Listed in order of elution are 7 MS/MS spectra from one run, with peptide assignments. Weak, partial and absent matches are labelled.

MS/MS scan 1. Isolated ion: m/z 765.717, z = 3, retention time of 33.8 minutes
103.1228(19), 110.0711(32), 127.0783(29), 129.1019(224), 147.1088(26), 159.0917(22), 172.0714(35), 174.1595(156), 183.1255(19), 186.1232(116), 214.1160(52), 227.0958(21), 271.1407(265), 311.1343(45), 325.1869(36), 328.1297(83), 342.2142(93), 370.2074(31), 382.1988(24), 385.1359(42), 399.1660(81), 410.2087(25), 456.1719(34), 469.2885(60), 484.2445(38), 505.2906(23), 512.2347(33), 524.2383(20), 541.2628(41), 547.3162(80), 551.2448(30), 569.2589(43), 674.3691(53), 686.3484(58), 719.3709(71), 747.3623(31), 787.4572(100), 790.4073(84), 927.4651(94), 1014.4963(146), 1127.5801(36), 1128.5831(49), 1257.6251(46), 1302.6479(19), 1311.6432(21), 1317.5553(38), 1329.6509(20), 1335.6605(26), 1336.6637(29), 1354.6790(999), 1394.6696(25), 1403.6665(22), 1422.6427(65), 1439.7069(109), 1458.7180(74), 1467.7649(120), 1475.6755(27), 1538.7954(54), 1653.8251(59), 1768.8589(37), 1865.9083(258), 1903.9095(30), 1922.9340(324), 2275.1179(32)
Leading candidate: VGNVGADDVLPEVSHAGDIATTR at M+2, probability 50%
What each peak is:
ion	m/z
b3	271.1407
a2	129.1019
a4	342.2142
y11 isotope	1128.5831
y11	1127.5801
H immonium	110.0711
b4	370.2074
y13-NH3	1336.6637
b14-NH3	1335.6605
b5-NH3	410.2087

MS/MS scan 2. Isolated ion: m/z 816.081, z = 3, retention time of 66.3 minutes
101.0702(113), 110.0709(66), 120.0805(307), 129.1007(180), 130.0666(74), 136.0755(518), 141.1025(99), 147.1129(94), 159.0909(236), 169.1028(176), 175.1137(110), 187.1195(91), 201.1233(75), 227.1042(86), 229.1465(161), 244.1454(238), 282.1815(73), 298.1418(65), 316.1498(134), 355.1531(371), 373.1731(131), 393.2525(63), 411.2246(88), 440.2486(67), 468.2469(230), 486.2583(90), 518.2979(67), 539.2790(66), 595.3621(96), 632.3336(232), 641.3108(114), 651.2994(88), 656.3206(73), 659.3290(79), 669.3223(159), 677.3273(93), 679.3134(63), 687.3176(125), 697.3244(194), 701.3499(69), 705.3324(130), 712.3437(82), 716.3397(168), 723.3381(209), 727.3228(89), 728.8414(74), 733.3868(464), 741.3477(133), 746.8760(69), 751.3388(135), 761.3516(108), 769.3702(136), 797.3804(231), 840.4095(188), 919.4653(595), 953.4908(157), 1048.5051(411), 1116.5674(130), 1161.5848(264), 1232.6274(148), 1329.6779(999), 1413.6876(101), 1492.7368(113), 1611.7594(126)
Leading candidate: ISDVAPEQIYPALEWTNTLER at M+1, probability 98%
Calculated monoisotopic mass: 2444.2224 Da | Intensity explained: 54%
What each peak is:
ion	m/z
y11	1329.6779
y7	919.4653
Y immonium	136.0755
y6	733.3868
y8	1048.5051
y9	1161.5848
W immonium	159.0909
y5	632.3336
b5-H2O	468.2469
b8	840.4095
b9	953.4908
y10	1232.6274
b3	316.1498
int(SDVA)	373.1731
b10	1116.5674
Q immonium	101.0702
y12	1492.7368
b5	486.2583
int(PALE)	411.2246
int(PE)	227.1042
b7	712.3437
b2	201.1233
int(PAL)	282.1815
y12(2+)	746.8760
y4	518.2979
b3-H2O	298.1418

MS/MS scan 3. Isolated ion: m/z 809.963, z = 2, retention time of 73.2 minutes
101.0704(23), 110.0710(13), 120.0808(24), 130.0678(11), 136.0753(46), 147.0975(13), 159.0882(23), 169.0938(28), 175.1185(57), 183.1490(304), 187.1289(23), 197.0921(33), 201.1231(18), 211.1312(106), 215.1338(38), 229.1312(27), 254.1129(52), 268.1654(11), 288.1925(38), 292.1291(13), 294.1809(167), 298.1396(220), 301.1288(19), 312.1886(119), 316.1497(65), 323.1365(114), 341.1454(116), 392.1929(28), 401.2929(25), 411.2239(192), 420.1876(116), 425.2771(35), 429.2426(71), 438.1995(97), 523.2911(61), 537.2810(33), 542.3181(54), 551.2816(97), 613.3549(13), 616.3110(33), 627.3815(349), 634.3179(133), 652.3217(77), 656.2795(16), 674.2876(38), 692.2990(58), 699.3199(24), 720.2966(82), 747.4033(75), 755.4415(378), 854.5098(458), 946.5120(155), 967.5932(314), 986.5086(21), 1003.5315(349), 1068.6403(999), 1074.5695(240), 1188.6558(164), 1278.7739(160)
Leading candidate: VN(-nh3)GSPITLVQPEILR, probability 70%
What each peak is:
ion	m/z
y9	1068.6403
y7	854.5098
y6	755.4415
y5	627.3815
y8	967.5932
y11	1278.7739
b7-H2O	634.3179
b5-H2O	420.1876
b4	341.1454
b4-H2O	323.1365
b5	438.1995
b6	551.2816
b8-H2O	747.4033
a6	523.2911
y1	175.1185
b3	254.1129
int(PITL)	425.2771
b2	197.0921
Q immonium	101.0704

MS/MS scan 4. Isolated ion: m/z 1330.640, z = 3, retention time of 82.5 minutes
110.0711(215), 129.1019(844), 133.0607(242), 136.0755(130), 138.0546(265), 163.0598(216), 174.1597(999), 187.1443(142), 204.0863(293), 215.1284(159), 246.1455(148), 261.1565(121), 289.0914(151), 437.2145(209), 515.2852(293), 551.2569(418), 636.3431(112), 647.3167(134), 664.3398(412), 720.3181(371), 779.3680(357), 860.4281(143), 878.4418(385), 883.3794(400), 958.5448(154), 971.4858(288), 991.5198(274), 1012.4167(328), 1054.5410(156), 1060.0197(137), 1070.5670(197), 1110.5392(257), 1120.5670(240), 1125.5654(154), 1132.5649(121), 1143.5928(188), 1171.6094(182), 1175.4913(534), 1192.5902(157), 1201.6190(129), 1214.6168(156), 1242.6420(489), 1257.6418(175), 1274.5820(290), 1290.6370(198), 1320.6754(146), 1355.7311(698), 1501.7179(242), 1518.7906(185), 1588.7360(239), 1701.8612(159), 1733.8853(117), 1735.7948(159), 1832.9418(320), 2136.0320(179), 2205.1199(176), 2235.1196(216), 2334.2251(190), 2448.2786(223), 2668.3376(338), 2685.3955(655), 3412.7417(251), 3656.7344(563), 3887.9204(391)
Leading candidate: VPGSRPFTEVTAIYSDLM(ox)SSVFSGGLVYEYSQEDNK at M+1, probability 90%
Calculated monoisotopic mass: 3987.8724 Da | Intensity explained: 31%
What each peak is:
ion	m/z
y1-H2O	129.1019
b13	1355.7311
y9	1175.4913
b12	1242.6420
y7	883.3794
y6	720.3181
y8	1012.4167
b9	971.4858
y14	1588.7360
b10	1070.5670
b14	1518.7906
b11	1171.6094
y15	1735.7948
b22-NH3(2+)	1192.5902
Y immonium	136.0755
y2	261.1565

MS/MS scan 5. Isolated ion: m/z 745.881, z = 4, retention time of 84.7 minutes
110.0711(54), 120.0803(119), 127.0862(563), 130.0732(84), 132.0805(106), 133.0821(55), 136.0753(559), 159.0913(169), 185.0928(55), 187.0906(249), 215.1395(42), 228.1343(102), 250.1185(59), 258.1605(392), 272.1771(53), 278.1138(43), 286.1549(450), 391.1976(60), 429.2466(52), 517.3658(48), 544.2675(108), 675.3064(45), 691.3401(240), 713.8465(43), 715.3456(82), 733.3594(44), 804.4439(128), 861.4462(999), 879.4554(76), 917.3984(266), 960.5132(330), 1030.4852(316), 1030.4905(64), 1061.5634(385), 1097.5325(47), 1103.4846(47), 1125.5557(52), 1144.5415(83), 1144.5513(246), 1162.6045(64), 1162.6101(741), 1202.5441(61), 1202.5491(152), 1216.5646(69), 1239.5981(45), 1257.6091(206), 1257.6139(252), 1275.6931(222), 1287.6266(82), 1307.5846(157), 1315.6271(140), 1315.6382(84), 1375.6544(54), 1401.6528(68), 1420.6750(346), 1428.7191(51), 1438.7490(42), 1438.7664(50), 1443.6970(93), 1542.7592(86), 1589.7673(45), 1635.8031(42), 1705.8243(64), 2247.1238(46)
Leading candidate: VWLSFTHDTDILNYLTTVGLFDD(-h2o)GKK, probability 50% / VWLSFTHDTDILNYLTTVGLFD(-h2o)DGKK, probability 5%
The fragments leave the site open.
What each peak is for the first candidate:
ion	m/z
y8	861.4462
y11	1162.6101
Y immonium	136.0753
b2	286.1549
a2	258.1605
y10	1061.5634
y9	960.5132
y6	691.3401
y12	1275.6931
W immonium	159.0913
b10	1202.5491
b11	1315.6271
F immonium	120.0803
y5	544.2675
int(LN)	228.1343
b13	1542.7592
b14	1705.8243
int(LNY)	391.1976
int(NY-CO)	250.1185
H immonium	110.0711
y4	429.2466
b12	1428.7191
y20	2247.1238
int(NY)	278.1138
int(LT)	215.1395
y13	1438.7490

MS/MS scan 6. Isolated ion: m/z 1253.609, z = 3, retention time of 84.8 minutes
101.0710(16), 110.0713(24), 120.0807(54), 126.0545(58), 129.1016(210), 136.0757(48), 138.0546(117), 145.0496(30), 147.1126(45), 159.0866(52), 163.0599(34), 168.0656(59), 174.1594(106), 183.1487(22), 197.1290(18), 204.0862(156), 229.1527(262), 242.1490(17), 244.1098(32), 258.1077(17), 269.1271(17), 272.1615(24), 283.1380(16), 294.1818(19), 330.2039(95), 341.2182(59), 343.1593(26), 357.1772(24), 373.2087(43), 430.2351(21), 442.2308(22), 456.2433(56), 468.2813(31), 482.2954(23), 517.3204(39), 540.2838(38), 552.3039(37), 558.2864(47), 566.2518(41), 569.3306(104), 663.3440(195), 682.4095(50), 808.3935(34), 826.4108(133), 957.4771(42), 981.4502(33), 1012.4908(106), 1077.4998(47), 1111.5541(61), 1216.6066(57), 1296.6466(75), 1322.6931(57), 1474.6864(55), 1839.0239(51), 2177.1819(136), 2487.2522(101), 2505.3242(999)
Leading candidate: IVENLIPADPAN(deam)PDSTEMLIQEAGQVWYPNSAFK, probability 60% / IVENLIPADPANPDSTEMLIQ(deam)EAGQVWYPNSAFK, probability 15% / IVENLIPADPANPDSTEMLIQEAGQVWYPNSAFK at M+1, probability 10%
Either deamidation, or the instrument picked a heavier isotope.
What each peak is for the first candidate:
ion	m/z
y1-H2O	129.1016
y6	663.3440
y7	826.4108
y8	1012.4908
b5	569.3306
y11	1296.6466
y9	1111.5541
int(NLI)	341.2182
b4	456.2433
F immonium	120.0807
b6	682.4095
Y immonium	136.0757
y1	147.1126
b5-NH3	552.3039
y7-H2O	808.3935
int(VEN)	343.1593
int(ENL)	357.1772
int(IQEA)	442.2308
y2	294.1818
int(EAG)	258.1077
Q immonium	101.0710

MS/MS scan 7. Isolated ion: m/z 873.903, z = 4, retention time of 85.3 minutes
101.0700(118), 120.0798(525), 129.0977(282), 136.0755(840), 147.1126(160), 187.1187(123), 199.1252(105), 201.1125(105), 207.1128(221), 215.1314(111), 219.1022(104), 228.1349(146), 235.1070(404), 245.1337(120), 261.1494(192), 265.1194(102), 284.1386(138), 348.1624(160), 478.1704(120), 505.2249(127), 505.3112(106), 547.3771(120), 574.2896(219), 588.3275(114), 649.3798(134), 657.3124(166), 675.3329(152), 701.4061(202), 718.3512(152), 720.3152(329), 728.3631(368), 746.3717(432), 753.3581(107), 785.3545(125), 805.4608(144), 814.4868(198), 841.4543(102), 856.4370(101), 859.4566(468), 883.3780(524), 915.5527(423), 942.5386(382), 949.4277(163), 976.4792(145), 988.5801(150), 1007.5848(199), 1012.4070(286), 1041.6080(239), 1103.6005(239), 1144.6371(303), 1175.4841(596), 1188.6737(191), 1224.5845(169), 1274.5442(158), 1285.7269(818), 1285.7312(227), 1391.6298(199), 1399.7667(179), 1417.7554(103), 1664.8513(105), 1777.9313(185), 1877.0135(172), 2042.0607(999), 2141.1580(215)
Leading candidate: PFTEVTAIYSDLM(ox)SSVFSGGLVYEYSQEDNK, probability 90%
Calculated monoisotopic mass: 3491.5966 Da | Intensity explained: 35%
What each peak is:
ion	m/z
Y immonium	136.0755
y9	1175.4841
F immonium	120.0798
y7	883.3780
b8	859.4566
b7	746.3717
b7-H2O	728.3631
y6	720.3152
b5	574.2896
b11	1224.5845
y1	147.1126
y10	1274.5442
b6	675.3329
int(GGL)	228.1349
y4	505.2249
Q immonium	101.0700

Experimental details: Proteins were cut into peptides with trypsin.